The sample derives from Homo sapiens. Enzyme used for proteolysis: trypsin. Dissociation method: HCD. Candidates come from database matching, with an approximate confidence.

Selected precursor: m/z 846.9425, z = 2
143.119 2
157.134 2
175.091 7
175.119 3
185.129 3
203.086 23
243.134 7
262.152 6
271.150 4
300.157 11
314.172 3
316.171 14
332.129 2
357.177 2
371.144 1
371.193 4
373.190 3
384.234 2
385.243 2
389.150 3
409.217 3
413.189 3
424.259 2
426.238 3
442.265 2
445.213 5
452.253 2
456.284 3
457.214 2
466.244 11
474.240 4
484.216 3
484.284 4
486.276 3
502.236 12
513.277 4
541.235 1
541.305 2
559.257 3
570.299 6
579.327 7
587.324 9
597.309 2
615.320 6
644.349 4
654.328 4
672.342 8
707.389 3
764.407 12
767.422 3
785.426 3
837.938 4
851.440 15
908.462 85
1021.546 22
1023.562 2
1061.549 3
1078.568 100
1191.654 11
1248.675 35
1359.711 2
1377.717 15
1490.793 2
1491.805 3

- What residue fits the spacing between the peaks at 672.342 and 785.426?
  It works out to 113.084, which fits leucine or isoleucine (L/I) (residue mass 113.084).

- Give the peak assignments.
    1078.568 y11
  908.462 y9
  1248.675 y13
  203.086 b2
  1021.546 y10
  851.440 y8
  1377.717 y14
  316.171 b3
  764.407 y7
  502.236 b5
  466.244 y4
  300.157 internal LEG
  1191.654 y12
  587.324 y12-H2O 2+
  672.342 b7
  243.134 internal LE
  175.091 a2
  579.327 y5
  615.320 b6
  262.152 y2
  445.213 b4
  654.328 b7-H2O
  837.938 p-H2O 2+
  474.240 a5
  644.349 a7
  371.193 internal ALEG
  185.129 internal AL
  314.172 internal ALE
  175.119 y1
  409.217 y3
  1061.549 y11-NH3
  707.389 y6
  1491.805 y15 M+1
  767.422 b8-H2O
  785.426 b8
  1359.711 y14-H2O
  597.309 b6-H2O
  1490.793 y15
  157.134 internal AL-CO
  357.177 internal EGIG

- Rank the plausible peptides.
  MALEGIGIGSGQLGFSR, probability 99%

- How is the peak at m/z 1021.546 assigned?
  The peak at m/z 1021.546 is y10: the last 10 residues (IGSGQLGFSR), charge 1+.

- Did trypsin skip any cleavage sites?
  The peptide contains none.

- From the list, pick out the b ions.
  b2, b3, b4, b5, b6, b7 and b8.